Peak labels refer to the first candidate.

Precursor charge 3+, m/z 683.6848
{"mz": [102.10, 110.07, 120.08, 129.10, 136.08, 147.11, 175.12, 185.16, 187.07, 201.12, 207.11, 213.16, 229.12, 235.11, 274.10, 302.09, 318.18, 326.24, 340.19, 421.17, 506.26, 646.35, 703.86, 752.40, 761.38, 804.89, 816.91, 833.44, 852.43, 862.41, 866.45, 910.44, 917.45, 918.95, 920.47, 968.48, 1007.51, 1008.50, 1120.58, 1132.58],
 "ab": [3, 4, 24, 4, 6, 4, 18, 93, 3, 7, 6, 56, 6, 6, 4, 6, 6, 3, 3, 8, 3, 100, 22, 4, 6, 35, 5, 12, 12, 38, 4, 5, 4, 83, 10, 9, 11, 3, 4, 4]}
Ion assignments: {"175.12": "y1", "646.35": "y11^2", "703.86": "y12^2", "761.38": "y13^2", "804.89": "y14^2", "862.41": "y15^2", "918.95": "y16^2", "213.16": "b2", "326.24": "b3", "910.44": "y16-17^2", "185.16": "a2", "201.12": "internal LD-28", "229.12": "internal LD", "318.18": "internal LFG", "120.08": "imm(F)"}
Candidate sequences:
#1 IVLDSDDPLFGGFNRLDR (prob. 90%)
Calculated monoisotopic mass: 2048.0327 Da; Measured neutral mass: 2048.033 Da; Residues the ladder does not order: I1-V2, P8-D17

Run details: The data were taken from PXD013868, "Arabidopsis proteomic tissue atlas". Biological source: Arabidopsis thaliana. Conditions of this sample: strain: Columbia-0; genotype: wild type. The protease here was trypsin. Which instrument and fragmentation? Q Exactive HF and HCD.